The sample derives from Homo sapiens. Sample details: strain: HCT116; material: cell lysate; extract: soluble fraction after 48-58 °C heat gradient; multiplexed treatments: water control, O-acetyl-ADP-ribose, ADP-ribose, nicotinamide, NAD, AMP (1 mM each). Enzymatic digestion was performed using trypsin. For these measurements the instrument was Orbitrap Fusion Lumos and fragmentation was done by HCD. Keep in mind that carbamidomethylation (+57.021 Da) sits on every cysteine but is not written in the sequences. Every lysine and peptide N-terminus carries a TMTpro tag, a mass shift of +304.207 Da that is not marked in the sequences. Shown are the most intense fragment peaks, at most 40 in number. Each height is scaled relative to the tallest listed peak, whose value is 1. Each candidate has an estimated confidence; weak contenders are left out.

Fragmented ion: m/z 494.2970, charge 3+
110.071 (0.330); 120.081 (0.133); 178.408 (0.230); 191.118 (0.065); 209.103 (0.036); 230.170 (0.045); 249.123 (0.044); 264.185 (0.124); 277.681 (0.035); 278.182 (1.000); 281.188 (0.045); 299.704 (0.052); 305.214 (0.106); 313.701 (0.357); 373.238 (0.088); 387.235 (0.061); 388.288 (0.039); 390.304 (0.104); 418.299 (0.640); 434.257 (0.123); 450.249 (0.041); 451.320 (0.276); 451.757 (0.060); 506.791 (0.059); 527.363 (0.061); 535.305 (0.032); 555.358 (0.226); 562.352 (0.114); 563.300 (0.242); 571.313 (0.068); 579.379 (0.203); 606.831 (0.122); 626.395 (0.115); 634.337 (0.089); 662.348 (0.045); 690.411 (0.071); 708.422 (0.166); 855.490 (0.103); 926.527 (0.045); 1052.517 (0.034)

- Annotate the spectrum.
  451.320	y1
579.379	y2
708.422	y3
855.490	y4
926.527	y5
418.299	b1
555.358	b2
278.182	b2^2
626.395	b3
313.701	b3^2
387.235	b4^2
451.757	b5^2
562.352	y2-17
690.411	y3-18
390.304	a1
527.363	a2
209.103	int. HA
110.071	imm(H)
120.081	imm(F)
305.214	whole tag

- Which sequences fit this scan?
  {"IHAFEQK": "confident, 99%"}